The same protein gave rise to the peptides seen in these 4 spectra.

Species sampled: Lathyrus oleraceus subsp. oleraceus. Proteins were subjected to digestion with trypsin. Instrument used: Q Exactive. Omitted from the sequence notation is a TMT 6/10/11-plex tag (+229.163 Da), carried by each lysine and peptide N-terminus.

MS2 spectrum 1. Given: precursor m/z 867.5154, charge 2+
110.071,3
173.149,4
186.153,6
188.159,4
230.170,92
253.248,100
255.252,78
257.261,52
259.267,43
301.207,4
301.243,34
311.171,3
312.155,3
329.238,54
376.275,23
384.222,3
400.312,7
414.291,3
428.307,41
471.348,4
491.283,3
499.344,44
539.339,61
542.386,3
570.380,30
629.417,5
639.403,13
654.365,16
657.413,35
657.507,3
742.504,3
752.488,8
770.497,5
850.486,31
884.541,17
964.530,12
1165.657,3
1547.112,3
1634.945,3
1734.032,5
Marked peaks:
- y1 +K, 376.275
- y2 +Y, 539.339
- y3 +D, 654.365
- y5 +PV, 850.486
- y6 +N, 964.530
- b1 +V, 329.238
- b2 +V, 428.307
- b3 +A, 499.344
- b4 +A, 570.380
- b5 +S, 657.413
- b6 +I, 770.497
- b7 +N, 884.541
- b5-H2O, 639.403
- b6-H2O, 752.488
- a1, 301.243
- a2, 400.312
- a3, 471.348
- a4, 542.386
- a5, 629.417
- a6, 742.504
- int. NPV, 311.171
- int. PVD, 312.155
- cleaved tag, 230.170
Candidates:
#1 VVAASINPVDYK, probability 0.99

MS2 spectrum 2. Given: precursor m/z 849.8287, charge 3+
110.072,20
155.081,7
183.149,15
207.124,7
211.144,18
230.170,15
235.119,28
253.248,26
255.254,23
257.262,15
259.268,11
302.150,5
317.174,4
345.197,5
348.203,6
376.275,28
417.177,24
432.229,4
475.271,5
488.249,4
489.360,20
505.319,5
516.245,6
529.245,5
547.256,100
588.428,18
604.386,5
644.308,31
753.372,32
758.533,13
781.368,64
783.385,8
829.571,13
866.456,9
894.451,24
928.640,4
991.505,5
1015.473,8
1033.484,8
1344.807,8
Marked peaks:
- y1 +K, 376.275
- y2 +I, 489.360
- y3 +V, 588.428
- y5 +GI, 758.533
- y6 +A, 829.571
- y7 +V, 928.640
- y11, 1344.807
- b1 +D, 345.197
- b2 +S, 432.229
- b3 +D, 547.256
- b4 +P, 644.308
- b5 +H, 781.368
- b6 +L, 894.451
- b7 +P, 991.505
- b3-H2O, 529.245
- a5, 753.372
- a6, 866.456
- int. PG, 155.081
- int. LP-CO, 183.149
- int. PH-CO, 207.124
- int. LP, 211.144
- int. PH, 235.119
- int. PGF, 302.150
- int. PHL, 348.203
- int. PGFD, 417.177
- int. PGFDV, 516.245
- imm(H), 110.072
- cleaved tag, 230.170
Candidates:
#1 DSDPHLPIVPGFDVAGIVIK, probability 0.99

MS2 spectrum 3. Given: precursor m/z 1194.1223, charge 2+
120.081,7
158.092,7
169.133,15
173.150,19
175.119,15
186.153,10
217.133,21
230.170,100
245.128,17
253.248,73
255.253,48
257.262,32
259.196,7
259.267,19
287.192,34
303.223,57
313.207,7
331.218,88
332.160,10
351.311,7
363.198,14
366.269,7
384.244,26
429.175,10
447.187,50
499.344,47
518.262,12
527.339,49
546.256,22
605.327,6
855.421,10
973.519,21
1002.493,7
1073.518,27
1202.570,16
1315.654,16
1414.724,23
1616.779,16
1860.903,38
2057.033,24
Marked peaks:
- y1 +R, 175.119
- y3 +TS, 363.198
- y5 +LE, 605.327
- y7 +SY, 855.421
- y8 +F, 1002.493
- y9 +A, 1073.518
- y10 +E, 1202.570
- y11 +I, 1315.654
- y12 +V, 1414.724
- y14 +SD, 1616.779
- y16 +PF, 1860.903
- y18 +PV, 2057.033
- b1 +T, 331.218
- b3 +PV, 527.339
- b7, 973.519
- y1-NH3, 158.092
- a1, 303.223
- a3, 499.344
- int. PF-CO, 217.133
- int. PF, 245.128
- int. PFS, 332.160
- int. PFSD, 447.187
- int. PFSDV, 546.256
- imm(F), 120.081
- cleaved tag, 230.170
Candidates:
#1 TPVPFSDVIEAFSYLETSR, probability 0.99

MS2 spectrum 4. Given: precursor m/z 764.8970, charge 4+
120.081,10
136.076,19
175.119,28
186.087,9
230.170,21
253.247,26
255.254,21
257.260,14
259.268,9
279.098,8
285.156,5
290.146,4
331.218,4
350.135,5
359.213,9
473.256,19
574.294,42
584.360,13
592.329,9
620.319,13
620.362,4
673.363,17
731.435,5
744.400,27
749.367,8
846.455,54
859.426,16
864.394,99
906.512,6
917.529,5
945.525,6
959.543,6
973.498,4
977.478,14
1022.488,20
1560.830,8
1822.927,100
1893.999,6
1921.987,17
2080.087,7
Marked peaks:
- y1 +R, 175.119
- y2 +D, 290.146
- y5 +GQV, 574.294
- y6 +V, 673.363
- y7 +A, 744.400
- y8 +D, 859.426
- y9 +Y, 1022.488
- y16, 2080.087
- b1 +E, 359.213
- b2 +N, 473.256
- b3 +F, 620.319
- b4 +E, 749.367
- b5 +D, 864.394
- b6 +L, 977.478
- b9 +PEK, 1560.830
- b11 +FD, 1822.927
- b12 +V, 1921.987
- a1, 331.218
- a3, 592.329
- a12, 1893.999
- int. GQ, 186.087
- int. YD, 279.098
- int. VGQ, 285.156
- int. YDA, 350.135
- int. PEK, 584.360
- int. KFD, 620.362
- int. PEKFD, 846.455
- int. PEKFDV, 945.525
- imm(F), 120.081
- imm(Y), 136.076
- cleaved tag, 230.170
Candidates:
#1 ENFEDLPEKFDVIYDAVGQVDR, probability 0.99

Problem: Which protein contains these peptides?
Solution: Enoyl reductase (ER) domain-containing protein (KIW84_012628, A0A9D5BI80, Pisum sativum).

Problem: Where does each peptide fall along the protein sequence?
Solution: VVAASINPVDYK (54-65), DSDPHLPIVPGFDVAGIVIK (73-92), ENFEDLPEKFDVIYDAVGQVDR (224-245), TPVPFSDVIEAFSYLETSR (299-317).

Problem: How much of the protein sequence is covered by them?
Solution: 73 of 328 residues covered (22%).